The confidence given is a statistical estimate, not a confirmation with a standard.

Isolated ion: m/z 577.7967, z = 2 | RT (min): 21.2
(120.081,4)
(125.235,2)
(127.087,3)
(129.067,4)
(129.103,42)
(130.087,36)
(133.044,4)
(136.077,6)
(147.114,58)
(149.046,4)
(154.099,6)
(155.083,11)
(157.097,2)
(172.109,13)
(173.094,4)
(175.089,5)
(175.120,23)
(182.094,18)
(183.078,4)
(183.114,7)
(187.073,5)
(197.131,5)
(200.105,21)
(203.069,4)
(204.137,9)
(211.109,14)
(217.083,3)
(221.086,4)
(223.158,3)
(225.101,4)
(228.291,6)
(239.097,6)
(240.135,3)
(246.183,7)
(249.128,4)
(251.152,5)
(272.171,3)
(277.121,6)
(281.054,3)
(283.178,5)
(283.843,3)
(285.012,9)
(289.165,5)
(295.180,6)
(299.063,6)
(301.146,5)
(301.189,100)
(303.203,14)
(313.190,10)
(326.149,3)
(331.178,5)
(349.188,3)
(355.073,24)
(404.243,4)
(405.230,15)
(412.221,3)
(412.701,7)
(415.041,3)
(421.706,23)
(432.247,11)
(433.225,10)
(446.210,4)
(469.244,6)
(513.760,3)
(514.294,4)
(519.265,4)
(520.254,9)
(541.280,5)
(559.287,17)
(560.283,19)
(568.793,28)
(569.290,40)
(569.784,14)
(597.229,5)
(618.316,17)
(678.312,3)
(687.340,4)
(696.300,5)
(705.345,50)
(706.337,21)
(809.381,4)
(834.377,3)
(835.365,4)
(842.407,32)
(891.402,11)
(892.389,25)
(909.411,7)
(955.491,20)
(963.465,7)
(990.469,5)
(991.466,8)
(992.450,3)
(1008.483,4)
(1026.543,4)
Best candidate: QALHSGEEGVK, 99%
PTMs: none | Mass error: +5.3 ppm | Bonds covered: 8 of 10 | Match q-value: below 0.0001 | From protein: Replication protein A middle subunit (BmRPA2, Q5TLD2) | Organism: Bombyx mori | Measured neutral mass: 1153.579 Da
Assignments: 129.103 (y1-H2O), 130.087 (y1-NH3), 147.114 (y1), 157.097 (internal GV), 172.109 (a2), 182.094 (b2-H2O), 183.078 (b2-NH3), 187.073 (internal GE), 200.105 (b2), 223.158 (internal LH-CO), 225.101 (internal HS), 246.183 (y2), 251.152 (internal LH), 295.180 (b3-H2O), 301.146 (y6-NH3++), 303.203 (y3), 313.190 (b3), 412.701 (y8-H2O++), 421.706 (y8++), 432.247 (y4), 433.225 (b4-NH3), 469.244 (y9-H2O++), 520.254 (b5-NH3), 568.793 (precursor-H2O++), 569.290 (precursor-NH3++), 618.316 (y6), 687.340 (y7-H2O), 705.345 (y7), 834.377 (b8-H2O), 835.365 (b8-NH3), 842.407 (y8), 891.402 (b9-H2O), 892.389 (b9-NH3), 909.411 (b9), 955.491 (y9), 990.469 (b10-H2O), 1008.483 (b10)

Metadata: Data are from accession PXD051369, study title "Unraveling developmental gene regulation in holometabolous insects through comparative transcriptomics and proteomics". Taxon: Bombyx mori. Recorded for this sample: material: whole animal; time: egg, freshly laid (white); stage: egg. Enzyme used for proteolysis: trypsin. MS/MS on Orbitrap Exploris 480, fragmentation by HCD.